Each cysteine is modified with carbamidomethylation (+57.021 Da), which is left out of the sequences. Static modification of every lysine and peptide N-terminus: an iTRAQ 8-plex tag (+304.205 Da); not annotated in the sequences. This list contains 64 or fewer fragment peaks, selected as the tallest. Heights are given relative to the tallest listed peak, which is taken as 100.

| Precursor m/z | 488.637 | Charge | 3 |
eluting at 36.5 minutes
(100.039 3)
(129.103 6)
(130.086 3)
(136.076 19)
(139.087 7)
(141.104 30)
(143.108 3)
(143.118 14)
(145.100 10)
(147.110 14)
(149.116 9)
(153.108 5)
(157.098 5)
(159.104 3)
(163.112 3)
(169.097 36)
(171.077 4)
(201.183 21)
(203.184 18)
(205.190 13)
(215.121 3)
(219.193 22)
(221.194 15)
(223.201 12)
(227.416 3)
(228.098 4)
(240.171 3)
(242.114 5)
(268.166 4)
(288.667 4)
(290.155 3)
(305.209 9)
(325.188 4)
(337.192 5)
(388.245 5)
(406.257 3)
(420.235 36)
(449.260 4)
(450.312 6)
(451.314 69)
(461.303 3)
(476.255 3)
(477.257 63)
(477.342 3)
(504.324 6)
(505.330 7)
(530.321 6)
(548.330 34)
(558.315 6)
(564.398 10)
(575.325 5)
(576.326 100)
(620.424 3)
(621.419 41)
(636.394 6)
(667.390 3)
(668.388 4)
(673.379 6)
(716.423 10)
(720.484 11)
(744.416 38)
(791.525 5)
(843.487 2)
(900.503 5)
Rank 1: N[Deamidated]GVPAVGLK
Confidence in the match: 99%
Elemental formula: C52[13C]14H114N16[15N]2O18
Theoretical neutral mass: 1462.8969 Da
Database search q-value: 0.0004
Stretches of unproven order: none
Peak identities:
y1: 451.314
y2: 564.398
y3: 621.419
y4: 720.484
y5: 791.525
b1: 420.235
b2: 477.257
b3: 576.326
b4: 673.379
b5: 744.416
b6: 843.487
b7: 900.503
b3-H2O: 558.315
a2: 449.260
a3: 548.330
a5: 716.423
internal-GV-CO: 129.103
internal-GV: 157.098
internal-PA: 169.097
internal-VPA: 268.166
cleaved tag: 305.209

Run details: Taxonomy: Capra hircus. Sample details: strain: Anhui white goat; material: ovary; itraq mix: prepubertal and pubertal ovaries. Digestion of the proteins employed trypsin. Acquired on Q Exactive HF.